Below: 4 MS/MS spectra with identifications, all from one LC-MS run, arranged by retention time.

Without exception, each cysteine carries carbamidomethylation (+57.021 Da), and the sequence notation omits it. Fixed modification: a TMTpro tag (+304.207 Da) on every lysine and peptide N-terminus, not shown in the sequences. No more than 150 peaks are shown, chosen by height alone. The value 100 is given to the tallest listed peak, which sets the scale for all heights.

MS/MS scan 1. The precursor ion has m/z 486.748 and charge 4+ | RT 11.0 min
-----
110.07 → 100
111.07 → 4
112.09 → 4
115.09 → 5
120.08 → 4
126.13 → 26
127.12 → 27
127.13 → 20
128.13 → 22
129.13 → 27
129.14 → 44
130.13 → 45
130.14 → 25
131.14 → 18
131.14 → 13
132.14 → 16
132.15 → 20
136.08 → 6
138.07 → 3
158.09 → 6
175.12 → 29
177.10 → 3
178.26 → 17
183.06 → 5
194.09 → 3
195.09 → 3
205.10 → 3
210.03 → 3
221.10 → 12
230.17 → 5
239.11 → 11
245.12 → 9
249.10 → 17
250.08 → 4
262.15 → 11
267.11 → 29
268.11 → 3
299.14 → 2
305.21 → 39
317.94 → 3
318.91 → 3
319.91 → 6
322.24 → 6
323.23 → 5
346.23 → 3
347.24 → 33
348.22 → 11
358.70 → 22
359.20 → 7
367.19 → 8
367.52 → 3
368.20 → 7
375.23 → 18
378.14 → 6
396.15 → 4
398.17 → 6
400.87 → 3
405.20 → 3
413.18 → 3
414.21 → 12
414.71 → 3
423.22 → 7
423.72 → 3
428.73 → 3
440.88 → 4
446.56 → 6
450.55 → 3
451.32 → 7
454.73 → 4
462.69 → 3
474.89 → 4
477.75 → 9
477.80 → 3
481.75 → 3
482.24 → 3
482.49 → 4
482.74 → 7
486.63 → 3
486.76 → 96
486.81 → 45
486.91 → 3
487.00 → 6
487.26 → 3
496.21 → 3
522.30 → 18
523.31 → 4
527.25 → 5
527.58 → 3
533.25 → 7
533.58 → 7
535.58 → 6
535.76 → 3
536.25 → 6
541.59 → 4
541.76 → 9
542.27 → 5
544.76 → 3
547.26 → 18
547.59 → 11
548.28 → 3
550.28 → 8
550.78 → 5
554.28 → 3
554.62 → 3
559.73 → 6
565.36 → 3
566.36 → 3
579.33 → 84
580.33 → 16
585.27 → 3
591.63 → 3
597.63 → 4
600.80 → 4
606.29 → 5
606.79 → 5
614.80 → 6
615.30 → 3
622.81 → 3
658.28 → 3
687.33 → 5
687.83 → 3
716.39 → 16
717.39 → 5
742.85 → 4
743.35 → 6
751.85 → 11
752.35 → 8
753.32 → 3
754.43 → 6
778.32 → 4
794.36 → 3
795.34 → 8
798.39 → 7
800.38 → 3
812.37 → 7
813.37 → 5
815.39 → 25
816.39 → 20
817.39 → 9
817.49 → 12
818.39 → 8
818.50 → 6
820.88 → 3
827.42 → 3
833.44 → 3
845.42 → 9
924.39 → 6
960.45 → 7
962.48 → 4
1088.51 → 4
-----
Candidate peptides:
#1 HEERQDEHGFISR, near certain, 99%
Precursor neutral mass: 1942.963 Da
Fragment annotation: 110.07: Imm-H, 111.07: Imm-H isotope, 112.09: Imm-R-NH3, 120.08: Imm-F, 126.13: reporter ion, 127.12: reporter ion, 127.13: reporter ion, 128.13: reporter ion, 129.13: reporter ion, 129.14: reporter ion, 130.13: reporter ion, 130.14: reporter ion, 131.14: reporter ion, 131.14: reporter ion, 132.14: reporter ion, 132.15: reporter ion, 158.09: y1-NH3, 175.12: y1, 177.10: int. GF-CO, 195.09: int. HG, 205.10: int. GF, 239.11: int. EH-CO, 245.12: y2-NH3, 249.10: int. EH-H2O, 262.15: y2, 267.11: int. EH, 268.11: int. EH isotope, 305.21: intact tag, 358.70: y6 2+, 359.20: y6 2+ isotope, 367.19: b6 3+, 367.52: b6 3+ isotope, 375.23: y3, 414.21: y7-H2O 2+, 414.71: y7-H2O 2+ isotope, 423.22: y7 2+, 423.72: y7 2+ isotope, 428.73: b4 2+, 474.89: b9 3+, 482.24: parent-H2O 4+, 482.49: parent-NH3 4+, 482.74: parent-NH3 4+ isotope, 522.30: y4, 523.31: y4 isotope, 535.76: y9-H2O 2+, 536.25: y9-NH3 2+, 541.76: b6-NH3 2+, 544.76: y9 2+, 550.28: b6 2+, 550.78: b6 2+ isotope, 579.33: y5, 580.33: y5 isotope, 606.29: b7-NH3 2+, 606.79: b7-NH3 2+ isotope, 614.80: b7 2+, 615.30: b7 2+ isotope, 622.81: y10 2+, 687.33: y11 2+, 687.83: y11 2+ isotope, 716.39: y6, 717.39: y6 isotope, 742.85: y12-H2O 2+, 743.35: y12-NH3 2+, 751.85: y12 2+, 752.35: y12 2+ isotope, 827.42: y7-H2O, 845.42: y7, 960.45: y8, 1088.51: y9

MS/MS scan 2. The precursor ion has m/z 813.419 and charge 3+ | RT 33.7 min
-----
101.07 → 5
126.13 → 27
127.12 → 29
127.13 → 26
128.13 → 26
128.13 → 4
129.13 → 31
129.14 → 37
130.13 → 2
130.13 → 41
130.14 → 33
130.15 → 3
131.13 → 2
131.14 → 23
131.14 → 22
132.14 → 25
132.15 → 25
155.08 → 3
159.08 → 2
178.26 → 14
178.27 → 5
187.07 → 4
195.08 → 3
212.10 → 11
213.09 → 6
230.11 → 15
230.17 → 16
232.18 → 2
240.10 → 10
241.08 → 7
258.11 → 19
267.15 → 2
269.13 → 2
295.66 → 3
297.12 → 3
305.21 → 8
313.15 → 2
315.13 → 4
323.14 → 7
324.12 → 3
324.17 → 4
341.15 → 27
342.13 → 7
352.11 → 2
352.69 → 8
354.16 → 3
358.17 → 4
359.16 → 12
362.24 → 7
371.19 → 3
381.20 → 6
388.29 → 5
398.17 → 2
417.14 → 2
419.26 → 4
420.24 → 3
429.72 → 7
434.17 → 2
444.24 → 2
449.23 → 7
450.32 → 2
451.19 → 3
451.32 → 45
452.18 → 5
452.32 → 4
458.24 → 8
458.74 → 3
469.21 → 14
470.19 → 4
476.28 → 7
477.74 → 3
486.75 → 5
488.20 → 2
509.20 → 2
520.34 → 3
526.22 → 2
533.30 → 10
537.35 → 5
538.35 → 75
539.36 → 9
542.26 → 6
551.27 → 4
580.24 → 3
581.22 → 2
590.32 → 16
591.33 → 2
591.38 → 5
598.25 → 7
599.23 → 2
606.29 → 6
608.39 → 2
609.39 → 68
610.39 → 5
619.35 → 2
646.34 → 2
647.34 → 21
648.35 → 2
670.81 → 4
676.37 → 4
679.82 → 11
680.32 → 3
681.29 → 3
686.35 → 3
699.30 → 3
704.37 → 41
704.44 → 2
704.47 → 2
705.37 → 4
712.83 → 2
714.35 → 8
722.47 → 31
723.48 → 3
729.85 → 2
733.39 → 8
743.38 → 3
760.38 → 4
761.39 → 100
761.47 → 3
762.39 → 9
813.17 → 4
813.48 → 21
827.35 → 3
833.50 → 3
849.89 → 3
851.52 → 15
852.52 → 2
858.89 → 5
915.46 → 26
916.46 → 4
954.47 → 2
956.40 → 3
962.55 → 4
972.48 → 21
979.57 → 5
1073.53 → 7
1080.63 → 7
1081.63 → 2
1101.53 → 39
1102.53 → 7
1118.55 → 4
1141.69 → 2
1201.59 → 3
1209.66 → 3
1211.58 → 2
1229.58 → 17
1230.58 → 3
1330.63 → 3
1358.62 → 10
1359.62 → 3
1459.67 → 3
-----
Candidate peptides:
#1 GGGGGGGGPGGEQETQELASK, near certain, 99%
Precursor neutral mass: 2437.235 Da
Fragment annotation: 101.07: Imm-Q, 126.13: reporter ion, 127.12: reporter ion, 127.13: reporter ion, 128.13: reporter ion, 128.13: reporter ion, 129.13: reporter ion, 129.14: reporter ion, 130.13: reporter ion, 130.13: reporter ion, 130.14: reporter ion, 130.15: reporter ion, 131.13: reporter ion, 131.14: reporter ion, 131.14: reporter ion, 132.14: reporter ion, 132.15: reporter ion, 155.08: int. GP, 159.08: int. AS, 187.07: int. GE, 212.10: int. GGP, 230.11: int. TQ, 240.10: int. EQ-H2O, 258.11: int. EQ, 269.13: int. GGGP, 297.12: int. GEQ-H2O, 305.21: intact tag, 315.13: int. GEQ, 341.15: int. PGGE, 359.16: int. QET, 362.24: b1, 371.19: int. QEL, 419.26: b2, 451.32: y1, 452.32: y1 isotope, 469.21: int. PGGEQ, 476.28: b3, 488.20: int. EQET, 520.34: y2-H2O, 533.30: b4, 538.35: y2, 539.36: y2 isotope, 590.32: b5, 591.33: b5 isotope, 591.38: y3-H2O, 598.25: int. PGGEQE, 609.39: y3, 610.39: y3 isotope, 619.35: a6, 647.34: b6, 648.35: b6 isotope, 676.37: a7, 686.35: b7-H2O, 704.37: b7, 704.47: y4-H2O, 705.37: b7 isotope, 722.47: y4, 723.48: y4 isotope, 733.39: a8, 743.38: b8-H2O, 761.39: b8, 762.39: b8 isotope, 833.50: y5-H2O, 851.52: y5, 852.52: y5 isotope, 915.46: b10, 916.46: b10 isotope, 954.47: b11-H2O, 962.55: y6-NH3, 972.48: b11, 979.57: y6, 1073.53: a12, 1080.63: y7, 1081.63: y7 isotope, 1101.53: b12, 1102.53: b12 isotope, 1201.59: a13, 1209.66: y8, 1211.58: b13-H2O, 1229.58: b13, 1230.58: b13 isotope, 1330.63: a14, 1358.62: b14, 1359.62: b14 isotope, 1459.67: b15

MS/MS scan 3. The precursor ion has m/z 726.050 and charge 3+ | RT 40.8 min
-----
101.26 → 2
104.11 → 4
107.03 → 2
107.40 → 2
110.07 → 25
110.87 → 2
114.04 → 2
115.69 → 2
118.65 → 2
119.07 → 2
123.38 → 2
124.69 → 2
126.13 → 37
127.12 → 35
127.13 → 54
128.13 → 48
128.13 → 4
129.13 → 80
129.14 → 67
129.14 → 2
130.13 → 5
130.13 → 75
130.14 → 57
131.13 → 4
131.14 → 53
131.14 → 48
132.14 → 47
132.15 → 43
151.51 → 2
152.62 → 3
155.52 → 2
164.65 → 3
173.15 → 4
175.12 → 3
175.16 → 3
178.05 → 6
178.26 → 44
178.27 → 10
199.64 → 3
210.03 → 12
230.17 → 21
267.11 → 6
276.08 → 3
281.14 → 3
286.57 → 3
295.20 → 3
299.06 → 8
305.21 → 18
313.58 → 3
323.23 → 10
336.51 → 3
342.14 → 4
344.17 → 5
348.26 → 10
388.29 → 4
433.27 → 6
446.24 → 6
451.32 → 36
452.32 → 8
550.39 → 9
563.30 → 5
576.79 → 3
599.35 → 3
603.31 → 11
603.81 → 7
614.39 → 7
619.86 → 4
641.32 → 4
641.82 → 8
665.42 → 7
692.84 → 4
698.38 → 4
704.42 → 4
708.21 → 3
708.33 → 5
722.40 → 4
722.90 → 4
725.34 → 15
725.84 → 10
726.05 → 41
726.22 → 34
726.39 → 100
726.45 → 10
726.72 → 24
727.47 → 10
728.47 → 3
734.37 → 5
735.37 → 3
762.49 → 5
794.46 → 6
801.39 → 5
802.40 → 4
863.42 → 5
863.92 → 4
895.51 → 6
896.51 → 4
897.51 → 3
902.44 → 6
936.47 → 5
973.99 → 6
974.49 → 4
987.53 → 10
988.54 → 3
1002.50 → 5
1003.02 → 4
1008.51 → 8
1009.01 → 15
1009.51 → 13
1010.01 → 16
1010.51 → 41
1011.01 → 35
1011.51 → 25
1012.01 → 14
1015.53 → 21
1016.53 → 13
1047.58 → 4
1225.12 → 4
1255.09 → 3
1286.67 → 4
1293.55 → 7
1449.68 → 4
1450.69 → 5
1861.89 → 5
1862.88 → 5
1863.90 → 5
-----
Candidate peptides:
#1 QEGDRLSDEDLYK, very likely, 85%
#2 none of these, long shot, 15%
Precursor neutral mass: 2175.128 Da
Fragment annotation: 126.13: reporter ion, 127.12: reporter ion, 127.13: reporter ion, 128.13: reporter ion, 128.13: reporter ion, 129.13: reporter ion, 129.14: reporter ion, 129.14: reporter ion, 130.13: reporter ion, 130.13: reporter ion, 130.14: reporter ion, 131.13: reporter ion, 131.14: reporter ion, 131.14: reporter ion, 132.14: reporter ion, 132.15: reporter ion, 305.21: intact tag, 433.27: b1, 451.32: y1, 452.32: y1 isotope, 603.31: b8 2+, 603.81: b8 2+ isotope, 614.39: y2, 726.05: parent 3+, 726.39: parent 3+ isotope, 726.72: parent 3+ 2nd isotope, 734.37: b4, 735.37: b4 isotope, 863.42: b12 2+, 863.92: b12 2+ isotope, 1449.68: b10, 1450.69: b10 isotope

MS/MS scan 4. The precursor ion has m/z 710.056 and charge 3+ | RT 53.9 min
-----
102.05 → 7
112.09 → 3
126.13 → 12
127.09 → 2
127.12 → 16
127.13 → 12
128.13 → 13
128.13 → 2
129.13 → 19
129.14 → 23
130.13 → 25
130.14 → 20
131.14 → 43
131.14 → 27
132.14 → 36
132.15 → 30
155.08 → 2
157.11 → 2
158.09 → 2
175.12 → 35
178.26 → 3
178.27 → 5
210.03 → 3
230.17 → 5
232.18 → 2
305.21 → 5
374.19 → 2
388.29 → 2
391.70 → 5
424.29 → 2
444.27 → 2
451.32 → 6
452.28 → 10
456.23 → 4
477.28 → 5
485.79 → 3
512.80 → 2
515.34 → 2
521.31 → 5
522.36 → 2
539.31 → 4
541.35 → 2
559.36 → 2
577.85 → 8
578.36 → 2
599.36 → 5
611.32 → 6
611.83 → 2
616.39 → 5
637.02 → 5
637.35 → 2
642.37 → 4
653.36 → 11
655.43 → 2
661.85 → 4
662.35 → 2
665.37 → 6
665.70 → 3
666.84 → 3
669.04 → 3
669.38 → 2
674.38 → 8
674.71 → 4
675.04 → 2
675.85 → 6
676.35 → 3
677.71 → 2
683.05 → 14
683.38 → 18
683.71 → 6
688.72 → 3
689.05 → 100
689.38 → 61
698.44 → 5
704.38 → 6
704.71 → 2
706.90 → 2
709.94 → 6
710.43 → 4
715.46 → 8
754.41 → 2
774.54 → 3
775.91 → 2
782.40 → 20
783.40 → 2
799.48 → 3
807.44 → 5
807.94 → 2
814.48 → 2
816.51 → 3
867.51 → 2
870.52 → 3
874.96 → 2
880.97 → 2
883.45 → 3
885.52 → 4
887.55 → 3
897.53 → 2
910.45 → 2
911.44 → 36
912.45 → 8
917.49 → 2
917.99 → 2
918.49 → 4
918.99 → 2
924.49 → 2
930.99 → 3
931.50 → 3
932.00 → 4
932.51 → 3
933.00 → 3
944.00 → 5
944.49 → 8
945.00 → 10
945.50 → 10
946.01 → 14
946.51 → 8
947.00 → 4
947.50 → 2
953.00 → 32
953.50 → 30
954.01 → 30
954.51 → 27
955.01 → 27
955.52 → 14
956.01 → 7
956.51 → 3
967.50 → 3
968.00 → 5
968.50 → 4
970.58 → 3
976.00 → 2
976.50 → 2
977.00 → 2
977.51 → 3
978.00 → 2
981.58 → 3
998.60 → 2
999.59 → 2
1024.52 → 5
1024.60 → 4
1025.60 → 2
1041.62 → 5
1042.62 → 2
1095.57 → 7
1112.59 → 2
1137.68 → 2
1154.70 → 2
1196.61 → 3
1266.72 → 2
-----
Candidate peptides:
#1 YSPEEIAM(ox)ATVTALRR, near certain, 99%
Precursor neutral mass: 2127.146 Da
Fragment annotation: 102.05: Imm-E, 112.09: Imm-R-NH3, 126.13: reporter ion, 127.12: reporter ion, 127.13: reporter ion, 128.13: reporter ion, 128.13: reporter ion, 129.13: reporter ion, 129.14: reporter ion, 130.13: reporter ion, 130.14: reporter ion, 131.14: reporter ion, 131.14: reporter ion, 132.14: reporter ion, 132.15: reporter ion, 157.11: y1-H2O, 158.09: y1-NH3, 175.12: y1, 305.21: intact tag, 444.27: y8 2+, 515.34: y4, 599.36: y5-NH3, 616.39: y5, 642.37: y12-CH4SO 2+, 665.37: y12-H2O 2+, 674.38: y12 2+, 688.72: parent-CH4SO 3+, 698.44: y6-NH3, 704.38: parent-NH3 3+, 704.71: parent-NH3 3+ isotope, 715.46: y6, 799.48: y7-NH3, 816.51: y7, 870.52: y8-NH3, 887.55: y8, 910.45: b5, 970.58: y9-CH4SO, 1041.62: y10-CH4SO, 1042.62: y10-CH4SO isotope, 1154.70: y11-CH4SO

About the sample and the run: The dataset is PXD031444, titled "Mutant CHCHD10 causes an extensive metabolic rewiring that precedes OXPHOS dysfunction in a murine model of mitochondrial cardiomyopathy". Source species: Mus musculus. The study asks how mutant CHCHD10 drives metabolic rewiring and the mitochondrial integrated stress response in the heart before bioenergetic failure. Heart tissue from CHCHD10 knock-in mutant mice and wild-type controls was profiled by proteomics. Conditions of this sample: material: heart. Enzyme: trypsin. How were the spectra acquired? On Orbitrap Fusion Lumos, using HCD.